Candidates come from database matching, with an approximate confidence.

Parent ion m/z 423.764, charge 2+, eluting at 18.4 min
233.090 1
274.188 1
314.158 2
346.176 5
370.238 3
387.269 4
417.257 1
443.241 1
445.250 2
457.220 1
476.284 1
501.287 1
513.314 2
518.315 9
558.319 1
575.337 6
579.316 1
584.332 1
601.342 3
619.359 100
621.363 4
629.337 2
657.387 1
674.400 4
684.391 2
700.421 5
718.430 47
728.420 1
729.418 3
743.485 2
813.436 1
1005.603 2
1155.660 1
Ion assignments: 619.359 y5; 718.430 y6; 518.315 y4; 700.421 y6-H2O; 387.269 y3; 601.342 y5-H2O; 370.238 y3-NH3; 445.250 internal VTML; 443.241 b4-NH3; 501.287 y4-NH3; 274.188 y2
Best candidate: KVTMLVR (prob. 0.99)
PTMs: none
Elemental formula: C37H71N11O9S
Monoisotopic mass: 845.5157 Da
Backbone bonds with an ion: 5 of 6
Precursor neutral mass: 845.513 Da
Order not shown by the fragments: V6-R7

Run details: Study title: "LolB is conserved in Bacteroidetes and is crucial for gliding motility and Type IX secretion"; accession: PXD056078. The sample analysed here came from Flavobacterium johnsoniae. Proteins were cut into peptides with trypsin. The mass spectrometer was timsTOF Pro.